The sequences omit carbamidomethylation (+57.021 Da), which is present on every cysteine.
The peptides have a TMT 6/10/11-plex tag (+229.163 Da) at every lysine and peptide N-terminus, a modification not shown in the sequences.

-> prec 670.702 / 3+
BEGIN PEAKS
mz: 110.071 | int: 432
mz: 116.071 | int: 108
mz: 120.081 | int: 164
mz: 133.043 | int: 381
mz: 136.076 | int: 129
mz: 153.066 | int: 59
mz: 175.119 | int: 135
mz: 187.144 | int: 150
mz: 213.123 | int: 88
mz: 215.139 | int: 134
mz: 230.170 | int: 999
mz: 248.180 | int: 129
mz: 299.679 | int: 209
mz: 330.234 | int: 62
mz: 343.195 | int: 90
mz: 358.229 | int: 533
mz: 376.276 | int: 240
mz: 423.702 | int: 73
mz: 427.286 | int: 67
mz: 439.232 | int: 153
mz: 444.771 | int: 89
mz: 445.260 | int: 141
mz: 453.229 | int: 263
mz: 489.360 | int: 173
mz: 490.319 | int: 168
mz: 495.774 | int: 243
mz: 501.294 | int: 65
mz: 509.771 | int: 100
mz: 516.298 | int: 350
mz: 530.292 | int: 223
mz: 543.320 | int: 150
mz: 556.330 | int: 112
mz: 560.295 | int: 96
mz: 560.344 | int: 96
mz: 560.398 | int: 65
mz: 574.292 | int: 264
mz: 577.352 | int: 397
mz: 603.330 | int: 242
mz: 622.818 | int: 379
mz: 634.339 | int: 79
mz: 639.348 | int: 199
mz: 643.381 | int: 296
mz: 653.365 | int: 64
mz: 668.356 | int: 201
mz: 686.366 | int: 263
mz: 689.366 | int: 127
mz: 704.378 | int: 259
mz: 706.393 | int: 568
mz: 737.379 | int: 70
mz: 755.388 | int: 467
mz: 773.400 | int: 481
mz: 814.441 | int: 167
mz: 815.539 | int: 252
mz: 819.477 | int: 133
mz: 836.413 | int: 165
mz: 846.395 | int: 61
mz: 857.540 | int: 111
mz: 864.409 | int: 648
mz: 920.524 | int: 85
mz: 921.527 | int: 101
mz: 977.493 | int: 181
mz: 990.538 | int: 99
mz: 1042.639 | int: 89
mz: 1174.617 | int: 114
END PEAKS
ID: GSAASTCILTIESKN
Match probability: 98%
Mods: only the fixed ones
Cleavages seen: 11 of 14
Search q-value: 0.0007
Protein match: Nexilin (NEXN, Q0ZGT2)
Location: 661-675
Precursor neutral mass: 2009.084 Da
Residues the ladder does not order: G1-A3, K14-N15
Fragment assignments:
mz,ion
133.043,immonium C(cam)
230.170,whole tag
445.260,b3
490.319,y2
516.298,b4
577.352,y3
603.330,b5
686.366,b6-H2O
689.366,y4-NH3
704.378,b6
706.393,y4
819.477,y5
836.413,a7
846.395,b7-H2O
864.409,b7
920.524,y6
977.493,b8

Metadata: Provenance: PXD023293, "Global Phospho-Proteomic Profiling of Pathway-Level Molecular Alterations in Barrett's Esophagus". The sample was obtained from Homo sapiens. Sample conditions: material: esophageal biopsy; multiplexed: Barrett's esophagus, paired adjacent normal and non-Barrett's control biopsies. Peptides were produced with trypsin as the protease. Note that the instrument was Q Exactive HF-X. Peaks come from MaxQuant's processed lists, in which most multiply charged fragments are given as 1+.